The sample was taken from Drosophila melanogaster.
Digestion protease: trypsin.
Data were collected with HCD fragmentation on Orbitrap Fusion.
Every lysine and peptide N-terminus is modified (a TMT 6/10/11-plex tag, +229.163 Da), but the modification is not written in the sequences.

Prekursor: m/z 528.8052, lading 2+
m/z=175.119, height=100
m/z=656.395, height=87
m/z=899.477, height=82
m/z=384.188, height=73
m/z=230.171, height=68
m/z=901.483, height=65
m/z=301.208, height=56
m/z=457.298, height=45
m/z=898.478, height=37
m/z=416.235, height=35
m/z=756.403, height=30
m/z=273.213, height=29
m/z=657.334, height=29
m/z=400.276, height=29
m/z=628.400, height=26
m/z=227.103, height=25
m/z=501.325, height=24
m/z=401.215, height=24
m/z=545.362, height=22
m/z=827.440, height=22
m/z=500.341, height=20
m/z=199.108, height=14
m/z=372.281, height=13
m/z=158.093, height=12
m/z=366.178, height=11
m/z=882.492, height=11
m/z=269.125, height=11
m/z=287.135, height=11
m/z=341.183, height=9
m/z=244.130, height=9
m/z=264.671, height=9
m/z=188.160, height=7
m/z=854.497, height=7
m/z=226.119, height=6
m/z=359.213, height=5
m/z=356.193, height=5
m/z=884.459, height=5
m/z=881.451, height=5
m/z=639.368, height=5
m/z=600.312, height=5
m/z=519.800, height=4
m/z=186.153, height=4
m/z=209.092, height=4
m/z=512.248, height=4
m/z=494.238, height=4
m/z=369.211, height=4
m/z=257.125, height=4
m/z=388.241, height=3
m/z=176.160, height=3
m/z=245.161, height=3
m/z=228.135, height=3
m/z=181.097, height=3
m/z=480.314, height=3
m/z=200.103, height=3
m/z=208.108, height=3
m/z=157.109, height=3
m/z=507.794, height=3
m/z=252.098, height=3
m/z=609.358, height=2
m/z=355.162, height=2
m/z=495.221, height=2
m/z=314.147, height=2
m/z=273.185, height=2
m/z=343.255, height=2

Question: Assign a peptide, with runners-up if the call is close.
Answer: {"AVGAQPER": "probable, 95%"}

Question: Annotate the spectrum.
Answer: 175.119 -> y1; 401.215 -> y3; 600.312 -> y5; 657.334 -> y6; 756.403 -> y7; 301.208 -> b1; 400.276 -> b2; 457.298 -> b3; 656.395 -> b5; 882.492 -> b7; 157.109 -> y1-H2O; 158.093 -> y1-NH3; 287.135 -> y2-NH3; 384.188 -> y3-NH3; 512.248 -> y4-NH3; 639.368 -> b5-NH3; 273.213 -> a1; 372.281 -> a2; 628.400 -> a5; 854.497 -> a7; 519.800 -> parent-H2O 2+; 199.108 -> int. PE-CO; 200.103 -> int. AQ; 209.092 -> int. PE-H2O; 226.119 -> int. QP; 227.103 -> int. PE; 228.135 -> int. VGA; 257.125 -> int. GAQ; 355.162 -> int. QPE; 356.193 -> int. VGAQ; 230.171 -> cleaved tag

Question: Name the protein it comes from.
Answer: Protein DEK (Dek, Q8T0D3), residues 40 to 47.

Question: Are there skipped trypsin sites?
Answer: Missed cleavages: none.

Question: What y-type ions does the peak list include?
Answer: y1, y3, y5, y6 and y7.

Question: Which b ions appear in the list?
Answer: b1, b2, b3, b5 and b7.